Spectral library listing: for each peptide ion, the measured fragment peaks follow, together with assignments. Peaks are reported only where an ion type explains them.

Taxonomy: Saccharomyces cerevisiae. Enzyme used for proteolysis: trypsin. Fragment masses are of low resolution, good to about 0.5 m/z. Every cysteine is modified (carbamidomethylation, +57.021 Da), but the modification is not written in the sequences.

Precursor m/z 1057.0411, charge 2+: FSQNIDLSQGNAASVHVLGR
345.3  34 y3
477.3  21 b4
562.3  24 a5
573.3  29 b5-NH3
581.4  29 y5
590.3  96 b5
591.3  27 b5 isotope
680.4  28 y6
688.3  26 b6-NH3
705.4  100 b6
706.4  25 b6 isotope
762.4  18 y15 2+
767.5  77 y7
818.4  47 b7
819.5  19 b7 isotope
838.5  48 y8
876.0  18 y17 2+ or b17-H2O 2+
How sure: 0.99